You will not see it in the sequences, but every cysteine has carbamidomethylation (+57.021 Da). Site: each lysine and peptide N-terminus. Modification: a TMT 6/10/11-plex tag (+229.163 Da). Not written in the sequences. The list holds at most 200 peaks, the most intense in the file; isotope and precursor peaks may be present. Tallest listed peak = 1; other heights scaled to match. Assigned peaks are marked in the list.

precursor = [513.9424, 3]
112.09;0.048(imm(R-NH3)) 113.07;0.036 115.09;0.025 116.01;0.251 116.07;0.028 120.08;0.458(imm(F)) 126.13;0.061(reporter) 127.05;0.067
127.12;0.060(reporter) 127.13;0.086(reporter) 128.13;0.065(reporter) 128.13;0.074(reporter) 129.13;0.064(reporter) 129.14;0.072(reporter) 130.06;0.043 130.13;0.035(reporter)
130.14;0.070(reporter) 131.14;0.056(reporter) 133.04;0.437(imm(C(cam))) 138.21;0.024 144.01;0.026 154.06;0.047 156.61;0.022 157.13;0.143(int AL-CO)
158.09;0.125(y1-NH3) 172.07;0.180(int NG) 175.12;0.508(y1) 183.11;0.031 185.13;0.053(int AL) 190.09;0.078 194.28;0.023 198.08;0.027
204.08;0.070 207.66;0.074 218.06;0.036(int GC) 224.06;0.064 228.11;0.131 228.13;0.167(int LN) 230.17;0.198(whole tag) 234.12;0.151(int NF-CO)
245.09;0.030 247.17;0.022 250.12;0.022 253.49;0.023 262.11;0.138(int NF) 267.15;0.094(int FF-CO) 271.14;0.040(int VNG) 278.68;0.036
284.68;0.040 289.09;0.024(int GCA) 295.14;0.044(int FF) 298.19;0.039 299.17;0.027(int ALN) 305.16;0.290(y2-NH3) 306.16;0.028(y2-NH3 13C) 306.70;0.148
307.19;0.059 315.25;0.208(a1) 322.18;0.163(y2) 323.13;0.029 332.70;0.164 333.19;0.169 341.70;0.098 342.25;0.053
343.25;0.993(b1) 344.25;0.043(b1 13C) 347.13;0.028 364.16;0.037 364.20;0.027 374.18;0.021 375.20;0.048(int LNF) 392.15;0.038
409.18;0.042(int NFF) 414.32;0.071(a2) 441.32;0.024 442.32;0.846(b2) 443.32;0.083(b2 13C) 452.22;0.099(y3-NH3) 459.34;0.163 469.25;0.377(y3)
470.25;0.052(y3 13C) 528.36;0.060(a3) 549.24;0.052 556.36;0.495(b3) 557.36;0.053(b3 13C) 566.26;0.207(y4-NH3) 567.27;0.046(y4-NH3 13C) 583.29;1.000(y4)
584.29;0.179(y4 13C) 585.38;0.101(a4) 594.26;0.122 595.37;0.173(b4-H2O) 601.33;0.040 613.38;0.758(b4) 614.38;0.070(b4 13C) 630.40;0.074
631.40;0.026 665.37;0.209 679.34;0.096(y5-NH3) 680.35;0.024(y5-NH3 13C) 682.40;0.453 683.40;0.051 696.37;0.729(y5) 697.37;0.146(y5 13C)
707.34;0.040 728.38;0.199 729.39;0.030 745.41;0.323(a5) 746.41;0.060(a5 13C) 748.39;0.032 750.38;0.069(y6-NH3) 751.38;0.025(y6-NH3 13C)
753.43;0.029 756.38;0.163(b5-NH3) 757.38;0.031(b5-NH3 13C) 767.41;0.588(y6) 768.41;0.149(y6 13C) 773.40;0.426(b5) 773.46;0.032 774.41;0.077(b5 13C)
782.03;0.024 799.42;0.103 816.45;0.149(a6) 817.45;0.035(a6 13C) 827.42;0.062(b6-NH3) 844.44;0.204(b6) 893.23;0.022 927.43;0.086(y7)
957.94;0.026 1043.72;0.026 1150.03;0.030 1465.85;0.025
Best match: LVNGCALNFFR
Probability: 99%
Calculated mass: 1538.8231 Da | Matched intensity: 77% | From protein: NADH dehydrogenase [ubiquinone] 1 alpha subcomplex subunit 8 (Ndufa8, Q9DCJ5) | Location: 62-72 | Observed mass: 1538.805 Da | Order not fixed by the main ion series: none

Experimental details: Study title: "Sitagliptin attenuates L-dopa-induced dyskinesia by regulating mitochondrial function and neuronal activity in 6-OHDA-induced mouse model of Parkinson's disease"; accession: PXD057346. Sampled organism(s): Mus musculus. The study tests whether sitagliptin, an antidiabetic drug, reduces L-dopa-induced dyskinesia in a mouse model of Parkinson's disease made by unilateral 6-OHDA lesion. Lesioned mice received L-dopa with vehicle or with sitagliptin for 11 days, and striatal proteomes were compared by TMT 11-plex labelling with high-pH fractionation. Sample details: run type: fraction series; material: striatum; mixed conditions: vehicle + L-dopa and sitagliptin + L-dopa; fraction: fraction 05. Cleavage enzyme: trypsin. Acquired on Orbitrap Exploris 240 with HCD.